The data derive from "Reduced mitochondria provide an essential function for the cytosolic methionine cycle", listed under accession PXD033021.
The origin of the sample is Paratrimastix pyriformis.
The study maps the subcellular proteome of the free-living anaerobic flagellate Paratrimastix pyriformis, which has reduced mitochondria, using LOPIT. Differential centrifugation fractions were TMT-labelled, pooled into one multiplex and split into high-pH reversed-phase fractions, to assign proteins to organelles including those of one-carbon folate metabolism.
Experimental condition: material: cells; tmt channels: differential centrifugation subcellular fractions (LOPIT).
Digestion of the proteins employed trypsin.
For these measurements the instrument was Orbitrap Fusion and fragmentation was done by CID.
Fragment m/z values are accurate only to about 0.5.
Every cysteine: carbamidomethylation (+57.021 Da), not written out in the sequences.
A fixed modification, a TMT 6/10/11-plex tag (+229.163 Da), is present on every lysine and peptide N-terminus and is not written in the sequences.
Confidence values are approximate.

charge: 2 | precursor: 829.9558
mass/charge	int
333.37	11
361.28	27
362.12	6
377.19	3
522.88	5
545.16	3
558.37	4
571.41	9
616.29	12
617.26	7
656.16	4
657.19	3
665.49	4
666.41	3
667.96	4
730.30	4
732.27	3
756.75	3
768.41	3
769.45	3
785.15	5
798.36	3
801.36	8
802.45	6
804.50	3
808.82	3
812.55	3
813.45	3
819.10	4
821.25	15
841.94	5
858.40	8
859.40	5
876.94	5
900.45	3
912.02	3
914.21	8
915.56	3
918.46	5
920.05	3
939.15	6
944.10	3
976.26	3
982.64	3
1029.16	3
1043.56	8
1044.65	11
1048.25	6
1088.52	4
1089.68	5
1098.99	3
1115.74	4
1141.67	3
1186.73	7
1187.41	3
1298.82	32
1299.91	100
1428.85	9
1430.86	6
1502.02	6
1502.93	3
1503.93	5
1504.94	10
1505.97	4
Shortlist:
1. MPLTELEAALEGR | 99%
PTMs: only the fixed ones | Calculated mass: 1657.8912 Da | Share of listed intensity explained: 29% | Cleavages seen: 3 of 12 | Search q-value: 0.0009 | Protein match: Myb-like domain-containing protein (PAPYR_1903, A0ABQ8UVJ3) | Protein positions: 2403-2415 | Measured neutral mass: 1657.897 Da | Residues whose order the peaks leave open: M1-L3, T4-E5, L6-E7, A8-R13
Explained peaks:
  333.37 a1
  361.28 b1 or y3
  571.41 b3
  616.29 y6
  801.36 b5
  821.25 p-H2O 2+
  858.40 y8
  859.40 y8 isotope
  1043.56 b7
  1088.52 y10
  1298.82 y12 or b10